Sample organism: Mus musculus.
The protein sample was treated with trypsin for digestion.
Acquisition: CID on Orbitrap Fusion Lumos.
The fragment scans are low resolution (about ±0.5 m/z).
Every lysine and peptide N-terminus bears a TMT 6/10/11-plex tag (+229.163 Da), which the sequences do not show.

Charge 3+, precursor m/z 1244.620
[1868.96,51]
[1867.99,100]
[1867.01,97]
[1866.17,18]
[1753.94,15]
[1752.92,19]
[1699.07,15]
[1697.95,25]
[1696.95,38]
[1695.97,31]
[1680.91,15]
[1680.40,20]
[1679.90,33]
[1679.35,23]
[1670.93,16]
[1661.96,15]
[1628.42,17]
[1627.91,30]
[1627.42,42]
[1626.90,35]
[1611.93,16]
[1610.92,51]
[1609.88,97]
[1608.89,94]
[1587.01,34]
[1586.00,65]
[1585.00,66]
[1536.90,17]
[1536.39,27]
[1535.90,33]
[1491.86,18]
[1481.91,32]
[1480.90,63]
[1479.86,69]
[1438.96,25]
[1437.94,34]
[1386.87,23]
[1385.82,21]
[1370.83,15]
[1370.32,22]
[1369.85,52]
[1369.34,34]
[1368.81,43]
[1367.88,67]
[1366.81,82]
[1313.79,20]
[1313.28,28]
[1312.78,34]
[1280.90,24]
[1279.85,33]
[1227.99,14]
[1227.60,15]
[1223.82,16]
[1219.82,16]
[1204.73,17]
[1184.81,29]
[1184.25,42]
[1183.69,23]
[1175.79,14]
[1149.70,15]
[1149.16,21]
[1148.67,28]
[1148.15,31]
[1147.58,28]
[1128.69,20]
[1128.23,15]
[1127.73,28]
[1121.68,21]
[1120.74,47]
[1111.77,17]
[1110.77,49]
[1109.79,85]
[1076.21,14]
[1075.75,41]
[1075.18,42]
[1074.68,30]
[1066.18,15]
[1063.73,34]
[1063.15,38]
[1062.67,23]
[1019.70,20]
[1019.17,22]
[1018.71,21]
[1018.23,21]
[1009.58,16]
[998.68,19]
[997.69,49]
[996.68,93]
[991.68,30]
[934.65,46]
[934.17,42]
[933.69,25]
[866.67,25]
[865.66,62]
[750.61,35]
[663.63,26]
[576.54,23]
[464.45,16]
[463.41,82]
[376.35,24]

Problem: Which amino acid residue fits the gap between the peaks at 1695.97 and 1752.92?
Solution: Here the gap is 56.95, a match for glycine (G) with its residue mass of 57.02.

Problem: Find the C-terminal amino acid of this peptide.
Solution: It is lysine (K).

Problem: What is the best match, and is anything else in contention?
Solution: TTTSEELEDMLESGNPAIFASGIIMDSSISK
Certainty: 99%

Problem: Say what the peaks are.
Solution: 376.35 [y1] | 463.41 [y2] | 576.54 [y3] | 663.63 [y4] | 750.61 [y5] | 865.66 [y6] | 996.68 [y7] | 1109.79 [y8] | 1279.85 [y10] | 1437.94 [y12] | 1585.00 [y13] | 1866.17 [y16] | 933.69 [y16^2+] | 1019.17 [y18^2+] | 1062.67 [y19^2+] | 991.68 [b7] | 1120.74 [b8] | 1479.86 [b11] | 1608.89 [b12] | 1695.97 [b13] | 1752.92 [b14] | 1867.01 [b15] | 1018.23 [b17^2+] | 1074.68 [b18^2+] | 1148.15 [b19^2+] | 1491.86 [b26^2+] | 1204.73 [y9-H2O] | 1183.69 [b20^2+ or y21^2+] | 1366.81 [b10 or y11] | 464.45 [y2 isotope] | 866.67 [y6 isotope] | 997.69 [y7 isotope] | 1110.77 [y8 isotope] | 1121.68 [b8 isotope] | 1280.90 [y10 isotope] | 1438.96 [y12 isotope] | 1480.90 [b11 isotope] | 1586.00 [y13 isotope] | 1609.88 [b12 isotope] | 1696.95 [b13 isotope] | 1753.94 [b14 isotope] | 1867.99 [b15 isotope]

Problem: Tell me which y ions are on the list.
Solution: y1, y2, y3, y4, y5, y6, y7, y8, y10, y12, y13, y16, y18 and y19.

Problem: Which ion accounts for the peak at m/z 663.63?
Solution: m/z 663.63 is y4: the last 4 residues (SISK), charge 1+.